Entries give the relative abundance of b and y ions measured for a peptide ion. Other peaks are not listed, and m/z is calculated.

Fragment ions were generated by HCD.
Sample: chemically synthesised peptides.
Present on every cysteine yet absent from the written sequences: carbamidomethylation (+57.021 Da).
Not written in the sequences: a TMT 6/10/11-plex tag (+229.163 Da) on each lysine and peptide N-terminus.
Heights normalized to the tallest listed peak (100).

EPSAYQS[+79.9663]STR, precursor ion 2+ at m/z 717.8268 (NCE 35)
(175.119,27%) <y1> | (276.167,7%) <y2> | (359.213,100%) <b1> | (363.199,12%) <y3> | (543.298,4%) <b3> | (614.335,21%) <b4> | (777.398,17%) <b5> | (905.457,8%) <b6>

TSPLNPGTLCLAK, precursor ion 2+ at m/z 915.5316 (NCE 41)
(331.218,73%) <b1> | (376.276,79%) <y1> | (418.250,100%) <b2> | (447.313,54%) <y2> | (515.303,7%) <b3> | (560.397,29%) <y3> | (628.387,37%) <b4> | (720.428,41%) <y4> | (742.430,75%) <b5> | (833.512,19%) <y5>
(839.482,4%) <b6> | (896.504,8%) <b7> | (934.559,10%) <y6> | (991.581,10%) <y7> | (997.552,8%) <b8> | (1088.634,53%) <y8> | (1110.636,4%) <b9> | (1202.677,7%) <y9> | (1270.666,4%) <b10> | (1412.813,3%) <y11>
(1454.787,2%) <b12>

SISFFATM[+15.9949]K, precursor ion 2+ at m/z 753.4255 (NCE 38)
(317.202,100%) <b1> | (376.276,51%) <y1> | (430.286,58%) <b2> | (517.318,71%) <b3> | (523.311,6%) <y2> | (624.359,9%) <y3> | (664.387,57%) <b4> | (695.396,7%) <y4> | (811.455,49%) <b5> | (842.464,4%) <y5>
(882.492,38%) <b6> | (983.540,21%) <b7> | (989.533,3%) <y6> | (1076.565,5%) <y7>

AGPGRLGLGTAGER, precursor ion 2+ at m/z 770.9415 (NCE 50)
(175.119,100%) <y1> | (301.207,56%) <b1> | (304.162,4%) <y2> | (358.229,48%) <b2> | (361.183,7%) <y3> | (432.220,12%) <y4> | (455.282,3%) <b3> | (512.303,14%) <b4> | (533.268,3%) <y5> | (590.289,8%) <y6>
(592.331,3%) <y12^2> | (668.404,4%) <b5> | (703.373,4%) <y7> | (760.395,11%) <y8> | (781.488,3%) <b6> | (873.479,11%) <y9> | (1008.615,2%) <b9> | (1109.663,1%) <b10> | (1183.654,1%) <y12> | (1366.764,2%) <b13>

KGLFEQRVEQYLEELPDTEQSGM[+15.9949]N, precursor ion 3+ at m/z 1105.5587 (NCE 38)
(133.061,5%) <y1> | (280.096,29%) <y2> | (337.118,12%) <y3> | (379.270,1%) <b3^2> | (424.150,11%) <y4> | (452.805,1%) <b4^2> | (517.326,3%) <b5^2> | (552.208,6%) <y5> | (581.355,1%) <b6^2> | (587.428,16%) <b1>
(644.450,5%) <b2> | (659.406,10%) <b7^2> | (681.251,1%) <y6> | (708.940,2%) <b8^2> | (757.534,5%) <b3> | (773.461,20%) <b9^2> | (782.299,1%) <y7> | (837.491,16%) <b10^2> | (904.602,4%) <b4> | (919.022,20%) <b11^2>
(975.564,20%) <b12^2> | (994.378,6%) <y9> | (1033.645,10%) <b5> | (1040.086,56%) <b13^2> | (1104.607,100%) <b14^2> | (1161.149,27%) <b15^2> | (1209.675,1%) <b16^2> | (1267.189,14%) <b17^2> | (1317.713,2%) <b18^2> | (1382.234,2%) <b19^2>
(1446.263,1%) <b20^2> | (1545.915,1%) <b9>

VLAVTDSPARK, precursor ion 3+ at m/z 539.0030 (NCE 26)
(329.239,3%) <b1> | (376.276,3%) <y1> | (394.253,100%) <y5^2> | (442.323,2%) <b2> | (513.360,2%) <b3> | (587.343,2%) <y9^2> | (612.428,3%) <b4> | (643.885,8%) <y10^2> | (828.503,38%) <b6> | (915.535,2%) <b7>